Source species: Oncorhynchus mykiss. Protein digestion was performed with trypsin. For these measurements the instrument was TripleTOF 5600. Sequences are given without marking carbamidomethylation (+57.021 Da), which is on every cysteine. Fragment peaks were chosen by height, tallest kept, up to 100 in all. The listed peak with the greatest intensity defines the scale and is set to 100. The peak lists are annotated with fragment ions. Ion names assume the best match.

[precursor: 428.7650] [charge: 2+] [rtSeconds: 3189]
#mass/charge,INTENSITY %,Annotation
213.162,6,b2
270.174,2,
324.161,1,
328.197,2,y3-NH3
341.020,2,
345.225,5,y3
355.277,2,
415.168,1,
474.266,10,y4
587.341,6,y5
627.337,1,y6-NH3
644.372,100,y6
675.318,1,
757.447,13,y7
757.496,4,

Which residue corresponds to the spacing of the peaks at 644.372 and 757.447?
gap=113.075; residue=leucine or isoleucine (L/I); residue mass=113.084

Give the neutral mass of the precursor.
Neutral mass: 855.515 Da; formula: (m/z − 1.00728) × 2.

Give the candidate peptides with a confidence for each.
VLGLEGLR, 0.99

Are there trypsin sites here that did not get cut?
Zero missed sites.

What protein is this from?
Choline dehydrogenase (chdh, A0A060WR13), residues 550 to 557.

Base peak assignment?
m/z 644.372 is labelled y6, which refers to the last 6 residues (GLEGLR), charge 1+.

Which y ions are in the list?
y3, y4, y5, y6 and y7.